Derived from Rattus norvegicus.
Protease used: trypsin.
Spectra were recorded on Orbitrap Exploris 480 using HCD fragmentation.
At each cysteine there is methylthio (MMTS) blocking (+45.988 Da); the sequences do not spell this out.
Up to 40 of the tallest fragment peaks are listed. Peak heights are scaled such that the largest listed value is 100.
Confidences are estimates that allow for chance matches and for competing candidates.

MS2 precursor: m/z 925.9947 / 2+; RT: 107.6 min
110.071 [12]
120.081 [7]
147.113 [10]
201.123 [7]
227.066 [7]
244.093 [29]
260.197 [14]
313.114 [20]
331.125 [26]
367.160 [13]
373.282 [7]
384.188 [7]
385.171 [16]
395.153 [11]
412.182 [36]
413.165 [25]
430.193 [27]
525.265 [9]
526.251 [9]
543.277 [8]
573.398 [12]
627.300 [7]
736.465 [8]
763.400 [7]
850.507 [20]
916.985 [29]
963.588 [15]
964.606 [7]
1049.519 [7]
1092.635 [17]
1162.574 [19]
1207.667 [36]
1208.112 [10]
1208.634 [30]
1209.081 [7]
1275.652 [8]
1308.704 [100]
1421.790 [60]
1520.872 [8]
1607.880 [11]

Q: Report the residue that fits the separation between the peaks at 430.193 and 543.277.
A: Observed difference: 113.084. Matching residue: leucine or isoleucine (L/I). Residue mass: 113.084.

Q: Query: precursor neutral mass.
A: Subtract 1.00728 from the m/z and multiply the result by 2: 1849.975 Da.

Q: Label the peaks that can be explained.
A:
- y(1) +K, 147.113
- y(2) +L, 260.197
- y(3) +I, 373.282
- y(5) +SL, 573.398
- y(6) +Y, 736.465
- y(7) +N, 850.507
- y(8) +I, 963.588
- y(9) +E, 1092.635
- y(10) +D, 1207.667
- y(11) +T, 1308.704
- y(12) +I, 1421.790
- y(13) +V, 1520.872
- y(14) +S, 1607.880
- b(2) +QD, 244.093
- b(3) +S, 331.125
- b(4) +V, 430.193
- b(5) +I, 543.277
- b(2)-NH3, 227.066
- b(3)-H2O, 313.114
- b(4)-H2O, 412.182
- b(4)-NH3, 413.165
- b(5)-H2O, 525.265
- b(5)-NH3, 526.251
- b(6)-NH3, 627.300
- precursor-H2O++, 916.985
- int SL, 201.123

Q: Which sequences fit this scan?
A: QDSVITDEINYSLILK, 99%

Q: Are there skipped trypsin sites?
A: Count: 0.

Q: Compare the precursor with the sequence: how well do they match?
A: Expected m/z 925.9909; deviation +4.1 ppm.

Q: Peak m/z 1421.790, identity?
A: That's y(12) at m/z 1421.790, in other words the last 12 residues (ITDEINYSLILK), charge 1+.